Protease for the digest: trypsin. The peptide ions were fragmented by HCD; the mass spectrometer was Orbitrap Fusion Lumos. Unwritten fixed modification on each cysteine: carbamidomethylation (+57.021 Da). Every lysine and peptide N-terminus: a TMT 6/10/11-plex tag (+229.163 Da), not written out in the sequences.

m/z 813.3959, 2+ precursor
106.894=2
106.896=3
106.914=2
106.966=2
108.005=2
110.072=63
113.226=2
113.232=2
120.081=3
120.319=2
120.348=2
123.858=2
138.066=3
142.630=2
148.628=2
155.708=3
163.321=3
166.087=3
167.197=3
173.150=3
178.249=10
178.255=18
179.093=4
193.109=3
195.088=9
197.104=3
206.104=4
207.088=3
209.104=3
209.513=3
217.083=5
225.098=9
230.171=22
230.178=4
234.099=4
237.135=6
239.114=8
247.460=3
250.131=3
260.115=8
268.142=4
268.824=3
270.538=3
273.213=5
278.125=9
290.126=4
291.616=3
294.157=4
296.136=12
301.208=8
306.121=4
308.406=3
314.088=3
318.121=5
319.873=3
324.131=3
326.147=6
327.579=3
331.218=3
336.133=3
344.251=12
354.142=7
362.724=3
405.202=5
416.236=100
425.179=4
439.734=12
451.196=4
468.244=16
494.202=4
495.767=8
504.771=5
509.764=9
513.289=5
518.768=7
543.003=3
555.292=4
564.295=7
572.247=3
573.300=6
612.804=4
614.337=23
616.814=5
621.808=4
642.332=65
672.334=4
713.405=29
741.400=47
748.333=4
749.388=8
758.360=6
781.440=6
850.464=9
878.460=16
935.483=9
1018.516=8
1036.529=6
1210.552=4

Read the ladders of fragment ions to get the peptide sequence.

The neutral mass of the precursor (m/z 813.3959, 2+) is 1624.777 Da.

The y series is read from the C-terminus and starts from water plus a proton (19.018):
y1 166.087: +147.069 = F
y(n) 748.333: +582.246 = a gap (residues unknown)
y(n) 1210.552: +462.219 = a gap (residues unknown)
The whole peptide (MH+) lies 415.23 above the last y ion, matching maybe W, or A + D, or E + G, after taking off the terminal +229.16; order not shown

Take a proton (1.007) as the start and read the b series from the N-terminus:
b1 301.208: +300.201 = A with the terminal +229.16
b2 416.236: +115.028 = D
b3 513.289: +97.053 = P
b4 642.332: +129.043 = E
b5 741.400: +99.068 = V
b6 878.460: +137.060 = H
b7 935.483: +57.023 = G
b8 1036.529: +101.046 = T

Given the precursor mass, the b ion at 1036.529 and the y ion at 166.087 break bonds that are 424.18 apart: a gap (residues unknown)

These steps get as far as ADPEVHGT[gap 424.18]F, leaving the gaps open.

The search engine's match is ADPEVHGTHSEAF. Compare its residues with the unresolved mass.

HSEA weighs 424.171, for the gap of 424.18.
The whole peptide comes to 1624.768 Da, against 1624.777 measured.

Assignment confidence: high
Peak annotations: 110.072: imm. H | 120.081: imm. F | 166.087: y1 | 195.088: int. HG | 197.104: int. HS-CO | 207.088: int. HS-H2O | 217.083: int. SE | 225.098: int. HS | 230.171: whole tag | 237.135: int. VH | 239.114: int. TH | 273.213: a1 | 278.125: int. HGT-H2O | 294.157: int. VHG | 296.136: int. HGT | 301.208: b1 | 326.147: int. THS | 336.133: int. HSE-H2O | 354.142: int. HSE | 416.236: b2 | 425.179: int. HSEA | 439.734: b6 2+ | 468.244: b7 2+ | 509.764: b8-H2O 2+ | 513.289: b3 | 518.768: b8 2+ | 572.247: y5-H2O | 614.337: a4 | 621.808: b10-H2O 2+ | 642.332: b4 | 713.405: a5 | 741.400: b5 | 748.333: y7 | 850.464: a6 | 878.460: b6 | 935.483: b7 | 1018.516: b8-H2O | 1036.529: b8 | 1210.552: y11